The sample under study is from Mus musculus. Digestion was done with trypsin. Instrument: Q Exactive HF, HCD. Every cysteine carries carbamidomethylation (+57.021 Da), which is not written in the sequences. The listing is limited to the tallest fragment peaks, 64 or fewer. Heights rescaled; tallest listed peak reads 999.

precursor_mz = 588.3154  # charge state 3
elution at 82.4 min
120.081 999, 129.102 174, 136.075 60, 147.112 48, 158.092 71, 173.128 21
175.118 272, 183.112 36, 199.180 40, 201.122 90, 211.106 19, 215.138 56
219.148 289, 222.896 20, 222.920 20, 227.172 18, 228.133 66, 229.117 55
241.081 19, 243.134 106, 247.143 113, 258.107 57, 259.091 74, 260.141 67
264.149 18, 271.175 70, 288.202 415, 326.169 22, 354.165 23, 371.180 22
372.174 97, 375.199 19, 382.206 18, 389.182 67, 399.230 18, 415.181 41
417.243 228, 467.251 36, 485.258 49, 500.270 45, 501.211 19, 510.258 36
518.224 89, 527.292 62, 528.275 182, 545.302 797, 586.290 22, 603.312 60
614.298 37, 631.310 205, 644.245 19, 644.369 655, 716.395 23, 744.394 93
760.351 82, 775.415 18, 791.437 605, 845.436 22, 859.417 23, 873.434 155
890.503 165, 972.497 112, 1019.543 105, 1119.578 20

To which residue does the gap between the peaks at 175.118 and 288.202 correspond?
Gap: 113.084 | Match: leucine or isoleucine (L/I) | Residue mass: 113.084

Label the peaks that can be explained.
{"175.118": "y1 +R", "288.202": "y2 +L", "417.243": "y3 +E", "545.302": "y4 +Q", "644.369": "y5 +V", "791.437": "y6 +F", "890.503": "y7 +V", "1019.543": "y8 +E", "260.141": "b2 +MK", "389.182": "b3 +E", "518.224": "b4 +E", "631.310": "b5 +I", "744.394": "b6 +I", "873.434": "b7 +E", "972.497": "b8 +V", "1119.578": "b9 +F", "158.092": "y1-17", "271.175": "y2-17", "399.230": "y3-18", "527.292": "y4-18", "528.275": "y4-17", "264.149": "y4-18^2", "603.312": "a5", "716.395": "a6", "845.436": "a7", "199.180": "internal II-28", "201.122": "internal EV-28", "211.106": "internal EV-18", "215.138": "internal EI-28", "219.148": "internal VF-28", "227.172": "internal II", "228.133": "internal VQ", "229.117": "internal EV", "241.081": "internal EE-18", "243.134": "internal EI", "247.143": "internal VF", "258.107": "internal QE", "259.091": "internal EE", "354.165": "internal EEI-18", "372.174": "internal EEI", "375.199": "internal FVQ", "485.258": "internal EEII", "500.270": "internal KEEI", "120.081": "imm F"}

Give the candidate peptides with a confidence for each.
MKEEIIEVFVQELR
Chance of being right: 0.99
Also possible: none

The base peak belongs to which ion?
The peak at m/z 120.081 is assigned to imm F, which represents the immonium ion of phenylalanine.

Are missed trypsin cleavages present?
After K2; 1 in total.

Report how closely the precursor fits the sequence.
Compared with the calculated m/z (588.3184), the error amounts to -5.2 ppm.